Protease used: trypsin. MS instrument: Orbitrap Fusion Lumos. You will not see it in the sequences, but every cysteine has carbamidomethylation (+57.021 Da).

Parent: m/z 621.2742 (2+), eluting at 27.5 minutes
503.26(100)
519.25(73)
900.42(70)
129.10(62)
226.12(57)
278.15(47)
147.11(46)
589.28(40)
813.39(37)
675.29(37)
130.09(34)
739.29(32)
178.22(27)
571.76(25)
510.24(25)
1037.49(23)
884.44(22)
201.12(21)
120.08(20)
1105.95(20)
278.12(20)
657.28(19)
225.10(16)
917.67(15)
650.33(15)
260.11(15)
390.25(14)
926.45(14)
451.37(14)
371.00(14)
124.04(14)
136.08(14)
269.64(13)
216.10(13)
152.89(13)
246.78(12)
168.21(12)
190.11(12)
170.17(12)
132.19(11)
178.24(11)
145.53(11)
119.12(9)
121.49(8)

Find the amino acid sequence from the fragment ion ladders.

Taking the precursor at m/z 621.2742 with its charge of 2+, we get a neutral mass of 1240.534 Da.

y ladder from the C-terminus, baseline water + proton = 19.018:
y1 147.11: +128.09 = K
y2 278.15: +131.04 = M
y4 503.26: +225.11 = a gap, perhaps P + Q
y5 650.33: +147.07 = F
y6 813.39: +163.06 = Y
y7 900.42: +87.03 = S
y8 1037.49: +137.07 = H
From the last y ion up to MH+: 204.05 = a gap, perhaps G + M(+15.99)

These steps get as far as [204.05]HSYF[225.11]MK, leaving the gaps open.

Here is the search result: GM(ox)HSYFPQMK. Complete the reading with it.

204.05 Da is GM(ox), whose residues add up to 204.057.
225.11 Da is PQ, whose residues add up to 225.111.
Whole peptide: calculated 1240.537 Da, measured 1240.534.

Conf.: 0.99
Annotated peaks: 147.11 y(1), 278.15 y(2), 503.26 y(4), 650.33 y(5), 813.39 y(6), 900.42 y(7), 1037.49 y(8), 519.25 y(8)++, 739.29 b(6), 129.10 y(1)-H2O, 130.09 y(1)-NH3, 510.24 y(8)-H2O++, 278.12 b(3)-CH4SO, 675.29 b(6)-CH4SO, 589.28 precursor-CH4SO++, 225.10 internal-HS, 226.12 internal-PQ, 120.08 imm. F, 136.08 imm. Y